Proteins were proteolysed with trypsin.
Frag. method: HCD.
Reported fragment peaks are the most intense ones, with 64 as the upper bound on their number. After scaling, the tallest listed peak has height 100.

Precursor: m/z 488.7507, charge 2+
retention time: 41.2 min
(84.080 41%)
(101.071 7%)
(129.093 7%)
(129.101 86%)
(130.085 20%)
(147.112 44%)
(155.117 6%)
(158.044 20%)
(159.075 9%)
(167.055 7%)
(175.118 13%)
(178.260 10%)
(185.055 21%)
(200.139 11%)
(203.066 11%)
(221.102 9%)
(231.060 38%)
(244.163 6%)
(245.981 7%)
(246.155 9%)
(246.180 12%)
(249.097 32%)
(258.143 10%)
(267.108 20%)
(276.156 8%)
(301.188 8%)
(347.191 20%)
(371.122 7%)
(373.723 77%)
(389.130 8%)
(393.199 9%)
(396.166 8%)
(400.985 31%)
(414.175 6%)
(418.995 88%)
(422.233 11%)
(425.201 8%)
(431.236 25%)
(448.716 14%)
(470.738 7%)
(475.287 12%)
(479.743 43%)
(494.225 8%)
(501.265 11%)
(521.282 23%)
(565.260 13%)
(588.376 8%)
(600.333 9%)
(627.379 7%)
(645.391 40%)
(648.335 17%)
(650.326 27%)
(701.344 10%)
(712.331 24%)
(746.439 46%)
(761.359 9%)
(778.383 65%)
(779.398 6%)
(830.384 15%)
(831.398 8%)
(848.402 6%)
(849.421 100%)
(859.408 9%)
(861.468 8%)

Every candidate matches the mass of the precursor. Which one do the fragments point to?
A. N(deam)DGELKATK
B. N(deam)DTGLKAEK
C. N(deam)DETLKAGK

Result: B, N(deam)DTGLKAEK. b and y ions with a match: 7 for A, 14 for B and 7 for C.

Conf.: 0.99
Marked peaks:
Imm-K-NH3	84.08
y1-H2O	129.10
y1-NH3	130.09
y1	147.11
a2	203.07
b2	231.06
y2-H2O	258.14
y2	276.16
y3	347.19
b4-H2O	371.12
y7++	373.72
b4	389.13
y8-H2O++	422.23
y8++	431.24
y4	475.29
precursor-H2O++	479.74
y5	588.38
y6-H2O	627.38
y6	645.39
b7	701.34
y7	746.44
b8	830.38
y8	861.47